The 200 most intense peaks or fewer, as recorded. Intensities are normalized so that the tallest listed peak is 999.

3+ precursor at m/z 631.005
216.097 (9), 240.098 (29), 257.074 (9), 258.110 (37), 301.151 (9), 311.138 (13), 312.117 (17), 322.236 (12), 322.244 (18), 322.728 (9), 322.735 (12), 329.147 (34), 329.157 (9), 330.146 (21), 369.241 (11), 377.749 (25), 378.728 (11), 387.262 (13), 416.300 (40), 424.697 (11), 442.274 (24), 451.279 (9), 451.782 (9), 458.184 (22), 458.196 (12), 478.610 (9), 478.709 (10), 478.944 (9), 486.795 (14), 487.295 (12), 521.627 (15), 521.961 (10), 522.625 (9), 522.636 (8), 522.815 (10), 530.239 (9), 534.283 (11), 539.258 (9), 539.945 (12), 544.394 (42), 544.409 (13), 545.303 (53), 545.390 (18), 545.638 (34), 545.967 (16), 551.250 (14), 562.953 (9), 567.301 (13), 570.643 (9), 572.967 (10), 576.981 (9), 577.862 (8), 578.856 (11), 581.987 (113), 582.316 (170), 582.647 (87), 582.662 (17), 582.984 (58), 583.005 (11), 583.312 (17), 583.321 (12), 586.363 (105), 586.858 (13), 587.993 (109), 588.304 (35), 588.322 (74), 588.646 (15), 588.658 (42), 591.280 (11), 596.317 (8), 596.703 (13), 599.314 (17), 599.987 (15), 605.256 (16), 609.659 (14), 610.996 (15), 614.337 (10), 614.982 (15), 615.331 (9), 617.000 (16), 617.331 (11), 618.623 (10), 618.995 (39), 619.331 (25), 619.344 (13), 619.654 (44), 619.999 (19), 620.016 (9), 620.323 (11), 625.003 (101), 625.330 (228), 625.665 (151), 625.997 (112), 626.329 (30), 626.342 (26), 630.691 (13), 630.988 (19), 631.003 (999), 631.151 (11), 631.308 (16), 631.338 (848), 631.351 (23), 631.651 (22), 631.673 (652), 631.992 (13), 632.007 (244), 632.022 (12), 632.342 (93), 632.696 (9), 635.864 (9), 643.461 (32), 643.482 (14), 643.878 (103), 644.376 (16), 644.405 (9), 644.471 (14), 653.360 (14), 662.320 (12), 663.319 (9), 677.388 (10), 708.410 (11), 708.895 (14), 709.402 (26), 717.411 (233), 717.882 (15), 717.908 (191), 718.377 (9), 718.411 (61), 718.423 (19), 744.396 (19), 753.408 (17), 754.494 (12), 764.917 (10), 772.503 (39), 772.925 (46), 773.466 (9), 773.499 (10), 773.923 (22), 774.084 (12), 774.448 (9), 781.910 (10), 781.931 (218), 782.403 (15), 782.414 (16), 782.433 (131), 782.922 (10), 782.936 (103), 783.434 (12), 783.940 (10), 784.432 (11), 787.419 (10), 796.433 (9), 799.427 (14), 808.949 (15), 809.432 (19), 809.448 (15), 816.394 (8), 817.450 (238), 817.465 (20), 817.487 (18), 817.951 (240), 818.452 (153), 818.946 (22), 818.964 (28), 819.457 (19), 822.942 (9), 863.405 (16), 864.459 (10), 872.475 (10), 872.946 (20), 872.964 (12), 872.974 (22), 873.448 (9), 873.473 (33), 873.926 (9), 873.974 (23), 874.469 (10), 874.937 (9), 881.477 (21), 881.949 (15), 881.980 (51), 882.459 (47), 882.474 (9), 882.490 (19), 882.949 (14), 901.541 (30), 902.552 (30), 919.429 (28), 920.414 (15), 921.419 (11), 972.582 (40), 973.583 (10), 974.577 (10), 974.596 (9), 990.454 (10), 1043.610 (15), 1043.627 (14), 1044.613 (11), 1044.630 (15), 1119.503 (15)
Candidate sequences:
  (+42.01)-SQAEFDKAAEEVKRLK (prob. 99%)
Matched intensity: 73% | Cleavages seen: 15 of 15 | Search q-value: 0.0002
Peaks accounted for:
240.098 → b2-H2O
258.110 → b2
301.151 → a3
311.138 → b3-H2O
312.117 → b3-NH3
322.236 → y5 2+
329.147 → b3
377.749 → y6-H2O 2+
416.300 → y3
424.697 → b7 2+
442.274 → y7-H2O 2+
451.279 → y7 2+
451.782 → y7 2+ isotope
458.184 → b4
486.795 → y8 2+
487.295 → y8 2+ isotope
521.627 → y13 3+
521.961 → y13 3+ isotope
544.394 → y4
545.303 → y14 3+
545.638 → y14 3+ isotope
551.250 → b10-H2O 2+
586.363 → y10 2+
587.993 → y15 3+
588.322 → y15 3+ isotope
588.658 → y15 3+ 2nd isotope
605.256 → b5
625.003 → precursor-H2O 3+
625.330 → precursor-NH3 3+
625.665 → precursor-NH3 3+ isotope
625.997 → precursor-NH3 3+ 2nd isotope
626.329 → precursor-NH3 3+ 3rd isotope
631.003 → precursor 3+
631.338 → precursor 3+ isotope
631.673 → precursor 3+ 2nd isotope
632.007 → precursor 3+ 3rd isotope
643.461 → y5
643.878 → y11 2+
644.376 → y11 2+ isotope
708.410 → y12-H2O 2+
708.895 → y12-NH3 2+
717.411 → y12 2+
717.908 → y12 2+ isotope
718.411 → y12 2+ 2nd isotope
754.494 → y6-H2O
772.503 → y6
772.925 → y13-H2O 2+
781.931 → y13 2+
782.433 → y13 2+ isotope
782.936 → y13 2+ 2nd isotope
783.434 → y13 2+ 3rd isotope
808.949 → y14-NH3 2+
809.448 → y14-NH3 2+ isotope
816.394 → b14 2+
817.450 → y14 2+
817.951 → y14 2+ isotope
818.452 → y14 2+ 2nd isotope
818.946 → y14 2+ 3rd isotope
872.475 → y15-H2O 2+
872.946 → b15 2+
872.964 → y15-NH3 2+
873.448 → b15 2+ isotope
881.477 → y15 2+
901.541 → y7
902.552 → y7 isotope
919.429 → b8
972.582 → y8
973.583 → y8 isotope
990.454 → b9
1043.627 → y9
1044.630 → y9 isotope
1119.503 → b10

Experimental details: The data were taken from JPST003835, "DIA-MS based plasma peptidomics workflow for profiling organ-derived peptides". Derived from Mus musculus. The study builds a DIA-MS peptidomics workflow for mouse plasma, using organ-derived peptides to make empirical spectral libraries. Peptide extracts from plasma and eleven organs were acquired by DDA and DIA, used to build libraries, and then applied to plasma DIA data. Sample conditions: material: liver; extract: endogenous peptide extract. Keep in mind that nobody digested this sample with a protease before measuring it. The data come from timsTOF HT.